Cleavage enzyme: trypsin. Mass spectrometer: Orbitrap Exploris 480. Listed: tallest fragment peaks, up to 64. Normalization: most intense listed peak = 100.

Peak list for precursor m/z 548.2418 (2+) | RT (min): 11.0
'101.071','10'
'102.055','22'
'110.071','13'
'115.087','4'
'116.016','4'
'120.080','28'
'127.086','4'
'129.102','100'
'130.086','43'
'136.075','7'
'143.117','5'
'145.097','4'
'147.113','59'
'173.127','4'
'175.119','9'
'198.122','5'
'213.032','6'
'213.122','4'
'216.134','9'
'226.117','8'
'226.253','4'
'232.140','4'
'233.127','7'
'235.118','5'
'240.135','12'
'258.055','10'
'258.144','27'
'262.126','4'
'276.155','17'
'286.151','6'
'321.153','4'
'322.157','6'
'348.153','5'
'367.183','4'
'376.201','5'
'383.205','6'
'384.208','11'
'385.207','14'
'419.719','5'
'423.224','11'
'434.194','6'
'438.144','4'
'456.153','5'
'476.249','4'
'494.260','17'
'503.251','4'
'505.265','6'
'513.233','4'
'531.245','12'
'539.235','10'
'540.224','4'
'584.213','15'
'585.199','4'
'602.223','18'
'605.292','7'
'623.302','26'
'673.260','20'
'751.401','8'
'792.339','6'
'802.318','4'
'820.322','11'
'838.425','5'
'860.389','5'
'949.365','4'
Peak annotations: 102.055 immonium E; 120.080 immonium F; 129.102 y1-H2O+; 130.086 y1-NH3+; 147.113 y1+; 198.122 int(SK-H2O); 216.134 int(SK); 258.055 b2+; 258.144 y2-H2O+; 276.155 y2+; 348.153 int(EAF); 376.201 y6++; 419.719 y7++; 423.224 y3+; 456.153 b4-NH3+; 476.249 y4-H2O+; 494.260 y4+; 539.235 precursor-H2O++; 584.213 b5-H2O+; 585.199 b5-NH3+; 602.223 b5+; 605.292 y5-H2O+; 623.302 y5+; 673.260 b6+; 751.401 y6+; 792.339 a7+; 802.318 b7-H2O+; 820.322 b7+; 838.425 y7+; 949.365 b8+
Proposed sequence: C[Carbamidomethyl]N[Ammonia-loss]SKEAFEK (prob. 90%)
Molecular formula: C46H70N12O17S
Monoisotopic mass: 1094.4703 Da
Intensity explained: 70%
Bond coverage: 7 of 8
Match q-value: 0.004
Order not fixed by the main ion series: C1-N2